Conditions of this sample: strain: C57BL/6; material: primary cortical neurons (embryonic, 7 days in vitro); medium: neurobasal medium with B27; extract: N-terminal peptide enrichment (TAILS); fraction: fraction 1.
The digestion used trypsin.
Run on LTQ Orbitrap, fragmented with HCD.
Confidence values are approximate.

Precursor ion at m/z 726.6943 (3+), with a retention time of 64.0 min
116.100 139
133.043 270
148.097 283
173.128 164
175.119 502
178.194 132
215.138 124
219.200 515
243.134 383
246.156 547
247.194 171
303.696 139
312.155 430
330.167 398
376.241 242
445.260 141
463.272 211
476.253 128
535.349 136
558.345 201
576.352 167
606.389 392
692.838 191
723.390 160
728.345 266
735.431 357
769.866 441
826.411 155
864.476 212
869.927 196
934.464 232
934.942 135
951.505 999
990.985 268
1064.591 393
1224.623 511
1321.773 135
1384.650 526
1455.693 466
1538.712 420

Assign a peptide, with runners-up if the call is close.
[+32.0564]-TLESIM[+15.9949]AC[+57.0215]C[+57.0215]LSEEAK[+32.0564]EAR [0.90]

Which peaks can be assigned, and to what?
y1 175.119
y2 246.156
y4 535.349
y5 606.389
y5(2+) 303.696
y6 735.431
y7 864.476
y8 951.505
y8(2+) 476.253
y9 1064.591
y10 1224.623
y11 1384.650
y11(2+) 692.838
y12 1455.693
y12(2+) 728.345
b2 247.194
b3 376.241
b4 463.272
b5 576.352
b6 723.390
y8-NH3 934.464
b4-H2O 445.260
b5-H2O 558.345
a2 219.200
int. LE-CO 215.138
int. LE 243.134
int. LES-H2O 312.155
int. LES 330.167
immonium C(cam) 133.043

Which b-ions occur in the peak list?
b2, b3, b4, b5 and b6.

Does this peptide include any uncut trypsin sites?
None were missed.